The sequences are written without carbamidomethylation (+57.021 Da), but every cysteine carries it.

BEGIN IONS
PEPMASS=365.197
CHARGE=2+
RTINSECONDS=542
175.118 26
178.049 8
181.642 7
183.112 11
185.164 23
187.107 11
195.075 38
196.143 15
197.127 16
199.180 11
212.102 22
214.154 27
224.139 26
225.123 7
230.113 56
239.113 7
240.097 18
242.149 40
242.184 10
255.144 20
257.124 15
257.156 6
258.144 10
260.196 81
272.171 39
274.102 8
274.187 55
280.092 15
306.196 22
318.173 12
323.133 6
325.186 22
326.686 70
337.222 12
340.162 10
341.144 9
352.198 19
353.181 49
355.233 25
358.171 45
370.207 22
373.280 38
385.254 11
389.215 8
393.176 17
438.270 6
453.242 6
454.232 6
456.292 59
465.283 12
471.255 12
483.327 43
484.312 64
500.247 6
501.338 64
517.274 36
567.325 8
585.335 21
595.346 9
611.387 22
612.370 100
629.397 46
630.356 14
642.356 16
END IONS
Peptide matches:
1) SGEAIPR, probability 0.90
Molecular formula: C30H52N10O11; Bond coverage: 6 of 6; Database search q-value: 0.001; Precursor neutral mass: 728.379 Da; Stretches of unproven order: none
Marked peaks: 175.118 y1, 255.144 y2-NH3, 272.171 y2, 274.102 b3, 385.254 y3, 456.292 y4, 567.325 y5-H2O, 585.335 y5, 642.356 y6

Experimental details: Sample from Saccharomyces cerevisiae. The sample: strain: BY4741; material: isolated vacuoles; genotype: vps35 deletion; time: stationary phase. Digested with trypsin. Spectra from Orbitrap Eclipse, fragmentation method HCD.